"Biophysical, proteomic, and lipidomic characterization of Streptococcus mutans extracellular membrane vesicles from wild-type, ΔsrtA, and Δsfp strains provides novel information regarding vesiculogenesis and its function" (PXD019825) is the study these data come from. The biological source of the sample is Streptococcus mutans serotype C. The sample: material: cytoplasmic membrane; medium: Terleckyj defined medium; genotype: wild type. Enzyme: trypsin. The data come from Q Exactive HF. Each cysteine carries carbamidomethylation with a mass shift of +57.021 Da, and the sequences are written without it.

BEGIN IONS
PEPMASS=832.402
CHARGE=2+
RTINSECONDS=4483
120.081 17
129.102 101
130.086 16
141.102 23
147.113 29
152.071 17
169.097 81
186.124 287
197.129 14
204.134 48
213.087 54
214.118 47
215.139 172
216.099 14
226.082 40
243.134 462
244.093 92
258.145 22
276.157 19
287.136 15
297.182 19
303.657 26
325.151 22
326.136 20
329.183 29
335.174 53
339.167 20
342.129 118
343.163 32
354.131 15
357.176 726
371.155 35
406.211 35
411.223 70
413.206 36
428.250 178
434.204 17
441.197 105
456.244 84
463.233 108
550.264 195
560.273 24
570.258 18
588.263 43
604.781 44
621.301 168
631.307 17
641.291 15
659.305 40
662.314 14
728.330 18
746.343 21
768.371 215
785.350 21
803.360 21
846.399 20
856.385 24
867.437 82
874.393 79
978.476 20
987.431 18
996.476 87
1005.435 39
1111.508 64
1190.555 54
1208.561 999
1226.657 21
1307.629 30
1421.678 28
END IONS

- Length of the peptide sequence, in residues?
  16 residues in total.

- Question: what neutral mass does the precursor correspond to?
  1662.789 Da = 2 × (m/z − 1.00728).

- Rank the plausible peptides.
  LENVPDEVFASGAMGK
Posterior probability: 0.99

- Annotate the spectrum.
  1208.56,y12
357.18,b3
243.13,b2
186.12,y2-H2O
768.37,y8
550.26,y6
428.25,a4
215.14,a2
621.30,y7
342.13,int(PDE)
463.23,y5
441.20,int(VPDE)
129.10,y1-H2O
244.09,int(EN)
996.48,y10
456.24,b4
867.44,y9
1111.51,y11
1190.56,y12-H2O
213.09,int(PD)
335.17,y3
204.13,y2
214.12,int(NV)
604.78,y12++
588.26,int(PDEVF)
659.31,int(PDEVFA)
226.08,int(EN-H2O)
406.21,y4
343.16,int(ENV)
1307.63,y13
147.11,y1
329.18,a3
1421.68,y14
325.15,int(ENV-H2O)
339.17,b3-H2O
978.48,y10-H2O
120.08,imm F
130.09,y1-NH3
287.14,int(ASGA)
197.13,int(VP)
216.10,int(ASG)

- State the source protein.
  PTS system sucrose-specific EIIBCA component (bglP, Q9KJ80), residues 509 to 524 (not unique: other genes encoding it, 1).

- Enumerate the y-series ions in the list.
  y1, y2, y3, y4, y5, y6, y7, y8, y9, y10, y11, y12, y13 and y14.

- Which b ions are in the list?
  b2, b3 and b4.